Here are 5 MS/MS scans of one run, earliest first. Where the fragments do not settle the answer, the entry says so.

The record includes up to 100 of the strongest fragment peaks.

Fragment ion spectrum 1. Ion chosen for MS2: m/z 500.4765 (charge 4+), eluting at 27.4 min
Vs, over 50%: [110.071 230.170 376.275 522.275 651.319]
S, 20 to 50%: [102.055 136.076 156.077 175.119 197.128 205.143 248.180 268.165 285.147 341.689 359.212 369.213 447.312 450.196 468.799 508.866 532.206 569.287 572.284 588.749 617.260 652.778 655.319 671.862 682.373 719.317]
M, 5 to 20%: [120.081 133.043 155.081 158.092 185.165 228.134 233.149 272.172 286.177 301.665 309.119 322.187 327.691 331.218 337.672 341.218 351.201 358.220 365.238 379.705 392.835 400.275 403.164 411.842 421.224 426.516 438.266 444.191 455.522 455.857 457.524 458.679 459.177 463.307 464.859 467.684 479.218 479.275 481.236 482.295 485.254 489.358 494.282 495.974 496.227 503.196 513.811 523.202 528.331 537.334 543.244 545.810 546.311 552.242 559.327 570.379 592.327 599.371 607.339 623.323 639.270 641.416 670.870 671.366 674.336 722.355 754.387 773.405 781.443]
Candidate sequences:
1) (+229.16)-EYEATLEEC(+57.02)C(+57.02)AK(+229.16) + a calcium ion in place of two protons (+37.947 Da) (site open) - probable, 90%
Protein: Albumin (ALB, P02769)
Identified fragments:
mz,ion
376.275,y1
447.312,y2
607.339,y3
467.684,y5(2+)
532.206,y6(2+)
588.749,y7(2+)
639.270,y8(2+)
359.212,b1
522.275,b2
651.319,b3
722.355,b4
458.679,y5-H2O(2+)
523.202,y6-H2O(2+)
331.218,a1
494.282,a2
623.323,a3
495.974,precursor-H2O(4+)
268.165,ATL-H2O internal
286.177,ATL internal
102.055,imm. E
133.043,imm. C(cam)
136.076,imm. Y
230.170,cleaved tag
496.227,precursor-H2O(4+)+i

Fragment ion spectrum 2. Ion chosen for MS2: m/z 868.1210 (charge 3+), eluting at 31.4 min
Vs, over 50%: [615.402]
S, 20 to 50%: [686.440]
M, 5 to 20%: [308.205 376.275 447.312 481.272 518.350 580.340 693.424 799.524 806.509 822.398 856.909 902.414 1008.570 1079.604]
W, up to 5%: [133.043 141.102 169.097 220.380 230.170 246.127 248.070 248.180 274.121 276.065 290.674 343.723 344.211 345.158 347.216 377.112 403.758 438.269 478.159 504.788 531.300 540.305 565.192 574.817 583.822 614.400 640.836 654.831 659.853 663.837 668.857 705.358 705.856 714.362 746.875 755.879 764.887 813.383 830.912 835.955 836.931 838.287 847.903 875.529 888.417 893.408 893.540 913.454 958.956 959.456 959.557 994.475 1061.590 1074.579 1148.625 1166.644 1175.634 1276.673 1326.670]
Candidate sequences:
1) (+229.16)-NHVIISN(+0.98)ASC(+57.02)TTNC(+57.02)LAPAAK(+229.16) at M+1 - probable, 90%
Molecular formula: C104[13C]8H187N29[15N]2O35S2
Protein: Glyceraldehyde-3-phosphate dehydrogenase (gap, A0A6P1ZJK8)
Identified fragments:
mz,ion
376.275,y1
447.312,y2
518.350,y3
615.402,y4
308.205,y4(2+)
686.440,y5
343.723,y5(2+)
799.524,y6
959.557,y7
344.211,b1
481.272,b2
580.340,b3
290.674,b3(2+)
693.424,b4
347.216,b4(2+)
806.509,b5
403.758,b5(2+)
893.540,b6
1008.570,b7
504.788,b7(2+)
1079.604,b8
540.305,b8(2+)
1166.644,b9
583.822,b9(2+)
1326.670,b10
663.837,b10(2+)
714.362,b11(2+)
764.887,b12(2+)
875.529,b6-H2O
438.269,b6-H2O(2+)
1061.590,b8-H2O
531.300,b8-H2O(2+)
1148.625,b9-H2O
574.817,b9-H2O(2+)
654.831,b10-H2O(2+)
705.358,b11-H2O(2+)
755.879,b12-H2O(2+)
893.408,b14-NH3(2+)
141.102,AP-CO internal
169.097,AP internal
246.127,C(+57.02)L-CO internal
248.070,SC(+57.02) internal
274.121,C(+57.02)L internal
345.158,C(+57.02)LA internal
133.043,imm. C(cam)
230.170,cleaved tag
705.856,b11-H2O(2+)+i

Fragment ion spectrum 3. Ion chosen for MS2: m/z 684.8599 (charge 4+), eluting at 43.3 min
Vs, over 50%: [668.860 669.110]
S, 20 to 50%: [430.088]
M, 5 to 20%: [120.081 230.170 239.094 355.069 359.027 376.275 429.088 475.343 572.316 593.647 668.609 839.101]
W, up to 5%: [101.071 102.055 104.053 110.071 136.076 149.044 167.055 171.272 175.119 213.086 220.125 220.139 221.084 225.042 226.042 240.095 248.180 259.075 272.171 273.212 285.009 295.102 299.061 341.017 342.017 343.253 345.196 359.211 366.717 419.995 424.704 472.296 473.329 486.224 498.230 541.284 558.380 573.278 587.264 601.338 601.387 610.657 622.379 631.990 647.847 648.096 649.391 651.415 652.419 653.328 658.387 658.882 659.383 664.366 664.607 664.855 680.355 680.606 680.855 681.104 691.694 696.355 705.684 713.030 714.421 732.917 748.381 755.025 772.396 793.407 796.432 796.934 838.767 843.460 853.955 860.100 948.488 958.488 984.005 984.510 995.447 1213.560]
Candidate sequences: no reliable match

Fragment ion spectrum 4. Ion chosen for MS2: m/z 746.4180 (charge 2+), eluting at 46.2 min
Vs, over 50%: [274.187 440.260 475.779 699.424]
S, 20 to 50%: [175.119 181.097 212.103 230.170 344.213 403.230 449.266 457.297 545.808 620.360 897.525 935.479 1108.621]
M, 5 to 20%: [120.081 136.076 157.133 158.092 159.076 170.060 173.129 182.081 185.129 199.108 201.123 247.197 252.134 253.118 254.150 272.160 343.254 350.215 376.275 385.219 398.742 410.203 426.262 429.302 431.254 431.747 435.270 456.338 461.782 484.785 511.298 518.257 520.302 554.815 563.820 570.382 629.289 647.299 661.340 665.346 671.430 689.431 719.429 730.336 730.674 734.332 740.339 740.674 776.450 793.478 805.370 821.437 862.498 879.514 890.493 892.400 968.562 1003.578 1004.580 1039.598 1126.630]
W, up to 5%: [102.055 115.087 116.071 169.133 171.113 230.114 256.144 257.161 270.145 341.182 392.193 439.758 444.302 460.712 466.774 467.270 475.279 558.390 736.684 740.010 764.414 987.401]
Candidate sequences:
1) (+229.16)-IINEPTAASLAY - confident, 99%
Molecular formula: C65[13C]4H111N14[15N]O21
Precursor error: +2.1 ppm
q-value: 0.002
Protein: Chaperone protein DnaK (dnaK, A0A6P1ZEN0)
Identified fragments:
mz,ion
182.081,y1
253.118,y2
343.254,b1
456.338,b2
570.382,b3
699.424,b4
897.525,b6
968.562,b7
1039.598,b8
1126.630,b9
879.514,b6-H2O
1108.621,b9-H2O
671.430,a4
212.103,AAS-H2O internal
230.114,AAS internal
252.134,PTA-H2O internal
254.150,ASL-H2O internal
270.145,PTA internal
272.160,ASL internal
341.182,PTAA internal
102.055,imm. E
136.076,imm. Y
230.170,cleaved tag

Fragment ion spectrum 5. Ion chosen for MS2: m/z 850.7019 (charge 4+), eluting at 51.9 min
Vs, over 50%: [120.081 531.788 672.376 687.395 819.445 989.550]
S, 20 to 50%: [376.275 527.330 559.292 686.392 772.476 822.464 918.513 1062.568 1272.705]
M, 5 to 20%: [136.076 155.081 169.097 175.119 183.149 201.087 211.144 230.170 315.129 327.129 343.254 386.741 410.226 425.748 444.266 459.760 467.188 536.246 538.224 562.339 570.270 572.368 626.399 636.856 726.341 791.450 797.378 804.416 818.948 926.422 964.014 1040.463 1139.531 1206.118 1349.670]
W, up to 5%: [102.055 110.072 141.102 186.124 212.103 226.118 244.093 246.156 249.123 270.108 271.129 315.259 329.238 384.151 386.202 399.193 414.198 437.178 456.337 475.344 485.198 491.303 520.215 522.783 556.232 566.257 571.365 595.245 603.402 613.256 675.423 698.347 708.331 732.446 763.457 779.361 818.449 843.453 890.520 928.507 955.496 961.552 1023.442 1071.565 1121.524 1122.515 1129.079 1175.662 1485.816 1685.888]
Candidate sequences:
1) (+229.16)-VDDIFVAPGN(+0.98)GGTAGIAENVPIPDSHVPALAR - probable, 90%
Molecular formula: C148[13C]4H240N39[15N]O48
Precursor error: +3.3 ppm
Protein: Phosphoribosylamine--glycine ligase (purD, A0ABX6NHR4)
Identified fragments:
mz,ion
175.119,y1
246.156,y2
527.330,y5
626.399,y6
763.457,y7
425.748,y8(2+)
1062.568,y10
531.788,y10(2+)
1175.662,y11
1272.705,y12
636.856,y12(2+)
686.392,y13(2+)
1485.816,y14
1685.888,y16
843.453,y16(2+)
928.507,y18(2+)
1071.565,y22(2+)
1129.079,y23(2+)
1206.118,y25(2+)
804.416,y25(3+)
329.238,b1
444.266,b2
559.292,b3
672.376,b4
819.445,b5
918.513,b6
989.550,b7
522.783,y10-H2O(2+)
791.450,a5
890.520,a6
961.552,a7
141.102,AP-CO internal
155.081,PG internal
169.097,AP internal
183.149,PI-CO internal
201.087,AE internal
211.144,PI internal
226.118,APG internal
244.093,EN internal
270.108,PGN(+0.98) internal
315.129,AEN internal
327.129,PGN(+0.98)G internal
384.151,PGN(+0.98)GG internal
414.198,AENV internal
437.178,PDSH internal
485.198,PGN(+0.98)GGT internal
536.246,PDSHV internal
102.055,imm. E
110.072,imm. H
120.081,imm. F
230.170,cleaved tag

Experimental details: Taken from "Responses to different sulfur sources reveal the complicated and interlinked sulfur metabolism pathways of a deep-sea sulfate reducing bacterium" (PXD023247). The sample comes from Oceanidesulfovibrio marinus. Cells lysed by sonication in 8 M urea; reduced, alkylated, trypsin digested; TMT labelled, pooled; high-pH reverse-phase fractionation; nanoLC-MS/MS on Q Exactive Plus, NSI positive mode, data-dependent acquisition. Conditions of this sample: run type: fraction series; strain: CS1; material: cells. Proteolysis: trypsin. Note that the data were acquired on Q Exactive Plus with HCD fragmentation.